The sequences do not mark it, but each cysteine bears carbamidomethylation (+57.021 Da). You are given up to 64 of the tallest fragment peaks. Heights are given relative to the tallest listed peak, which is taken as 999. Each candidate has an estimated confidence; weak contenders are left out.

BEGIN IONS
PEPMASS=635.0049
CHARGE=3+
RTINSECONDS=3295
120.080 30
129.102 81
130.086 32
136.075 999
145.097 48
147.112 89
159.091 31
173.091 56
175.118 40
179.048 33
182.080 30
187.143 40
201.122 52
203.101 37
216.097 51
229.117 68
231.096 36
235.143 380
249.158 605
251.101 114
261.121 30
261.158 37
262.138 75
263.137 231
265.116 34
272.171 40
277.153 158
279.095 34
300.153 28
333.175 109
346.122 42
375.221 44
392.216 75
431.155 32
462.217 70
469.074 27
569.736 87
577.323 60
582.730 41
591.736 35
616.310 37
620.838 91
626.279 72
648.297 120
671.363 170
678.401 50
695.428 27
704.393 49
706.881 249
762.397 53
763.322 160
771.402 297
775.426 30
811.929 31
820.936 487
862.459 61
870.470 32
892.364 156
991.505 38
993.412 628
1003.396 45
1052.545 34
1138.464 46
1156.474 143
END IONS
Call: YVVEATSGSSLNPGLRPR - 0.99
Modified residues: none; Mass error: -1.6 ppm; Bond coverage: 10 of 17; Source protein: Synaptopodin 2-like protein (Synpo2l, Q8BWB1); Observed mass: 1901.993 Da
Peak assignments:
175.118: y(1)
272.171: y(2)
695.428: y(6)
577.323: y(11)++
620.838: y(12)++
671.363: y(13)++
706.881: y(14)++
771.402: y(15)++
820.936: y(16)++
870.470: y(17)++
263.137: b(2)
678.401: y(6)-NH3
762.397: y(15)-H2O++
811.929: y(16)-H2O++
235.143: a(2)
145.097: internal AT-CO
173.091: internal AT
201.122: internal SL
229.117: internal VE
300.153: internal VEA
136.075: Y immonium
Likely also present: LYTEDWEADK [z=2] - y(1) 147.112, y(2) 262.138, b(2) 277.153, y(3) 333.175, y(4) 462.217, y(5) 648.297, y(6) 763.322, y(7) 892.364, y(8) 993.412, y(9) 1156.474

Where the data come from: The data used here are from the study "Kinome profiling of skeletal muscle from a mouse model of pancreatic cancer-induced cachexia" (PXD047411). The sample originates from Mus musculus. Sample conditions: strain: C57BL/6J; material: quadriceps muscle; extract: multiplexed kinase inhibitor bead enrichment. Protease for the digest: trypsin. Note that the data were acquired on Q Exactive HF with HCD fragmentation.